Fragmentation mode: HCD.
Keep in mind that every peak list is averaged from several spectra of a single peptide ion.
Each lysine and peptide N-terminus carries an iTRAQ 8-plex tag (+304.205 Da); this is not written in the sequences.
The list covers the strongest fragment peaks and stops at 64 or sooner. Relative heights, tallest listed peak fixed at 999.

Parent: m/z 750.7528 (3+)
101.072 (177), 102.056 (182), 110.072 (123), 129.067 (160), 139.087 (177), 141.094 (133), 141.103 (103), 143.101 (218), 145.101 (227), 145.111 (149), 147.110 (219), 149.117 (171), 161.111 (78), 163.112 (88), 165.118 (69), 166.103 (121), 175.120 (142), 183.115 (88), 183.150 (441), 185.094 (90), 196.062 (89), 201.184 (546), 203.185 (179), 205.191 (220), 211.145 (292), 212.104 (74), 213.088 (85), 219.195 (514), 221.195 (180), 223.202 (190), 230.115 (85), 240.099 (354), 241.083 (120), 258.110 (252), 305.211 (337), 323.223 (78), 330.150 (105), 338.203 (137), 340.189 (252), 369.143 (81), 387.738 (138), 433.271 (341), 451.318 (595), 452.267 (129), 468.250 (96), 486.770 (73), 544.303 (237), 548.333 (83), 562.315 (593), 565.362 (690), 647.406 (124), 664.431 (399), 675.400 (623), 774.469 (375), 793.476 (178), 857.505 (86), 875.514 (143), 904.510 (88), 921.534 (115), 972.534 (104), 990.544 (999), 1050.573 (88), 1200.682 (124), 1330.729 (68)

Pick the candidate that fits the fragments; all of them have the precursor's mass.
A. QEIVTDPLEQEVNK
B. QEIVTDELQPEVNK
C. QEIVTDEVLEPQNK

Final answer: A, QEIVTDPLEQEVNK. Matched b and y ions per candidate: 13 for A, 10 for B and 8 for C.

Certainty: 0.99
Explained peaks: 101.072 -> imm(Q), 102.056 -> imm(E), 183.150 -> internal PL-CO, 185.094 -> internal DP-CO, 211.145 -> internal PL, 213.088 -> internal DP, 230.115 -> internal EQ-CO, 240.099 -> internal EQ-H2O, 258.110 -> internal EQ, 305.211 -> cleaved tag, 340.189 -> internal PLE, 433.271 -> b1, 451.318 -> y1, 452.267 -> y5-H2O^2, 468.250 -> internal PLEQ, 544.303 -> b2-H2O, 548.333 -> y2-NH3, 562.315 -> b2, 565.362 -> y2, 647.406 -> a3, 664.431 -> y3, 675.400 -> b3, 774.469 -> b4, 793.476 -> y4, 857.505 -> b5-H2O, 875.514 -> b5, 904.510 -> y5-NH3, 921.534 -> y5, 972.534 -> b6-H2O, 990.544 -> b6, 1050.573 -> y6, 1200.682 -> b8